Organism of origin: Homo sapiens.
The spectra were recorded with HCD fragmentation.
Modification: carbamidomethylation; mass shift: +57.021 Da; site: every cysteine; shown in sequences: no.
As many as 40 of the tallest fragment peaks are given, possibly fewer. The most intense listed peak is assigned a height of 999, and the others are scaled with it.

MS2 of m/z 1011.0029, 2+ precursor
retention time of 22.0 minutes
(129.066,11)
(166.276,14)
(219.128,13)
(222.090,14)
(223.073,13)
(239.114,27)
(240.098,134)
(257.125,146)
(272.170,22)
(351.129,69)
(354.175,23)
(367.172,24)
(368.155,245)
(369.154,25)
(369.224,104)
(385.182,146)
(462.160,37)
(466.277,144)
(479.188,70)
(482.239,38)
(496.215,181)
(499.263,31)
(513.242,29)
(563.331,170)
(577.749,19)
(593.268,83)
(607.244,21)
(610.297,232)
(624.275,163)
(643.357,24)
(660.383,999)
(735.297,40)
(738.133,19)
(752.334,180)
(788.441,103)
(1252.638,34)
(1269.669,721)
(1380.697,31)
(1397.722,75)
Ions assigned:
mz,ion
272.170,y2+
369.224,y3+
466.277,y4+
563.331,y5+
660.383,y6+
788.441,y7+
1269.669,y11+
1397.722,y12+
240.098,b2+
368.155,b3+
496.215,b4+
624.275,b5+
752.334,b6+
643.357,y6-NH3+
1252.638,y11-NH3+
1380.697,y12-NH3+
222.090,b2-H2O+
223.073,b2-NH3+
351.129,b3-NH3+
479.188,b4-NH3+
607.244,b5-NH3+
257.125,QQ internal
354.175,QQP internal
385.182,QQQ internal
482.239,QQQP internal
513.242,QQQQ internal
610.297,PQQQQ internal
Likeliest peptide: [Gln->pyro-Glu]-QQQQQQPQQQQPPPPPR
Estimated probability: 0.99
Chemical formula: C86H133N29O28
Precursor error: +1.9 ppm
Intensity explained: 92%
Bond coverage: 11 of 16
From protein: H2.0-like homeobox protein (HLX, Q14774)
Location: 127-143
Species: Homo sapiens
Observed mass: 2019.991 Da
Order taken from the database: Q1-Q2, P7-Q10, P16-R17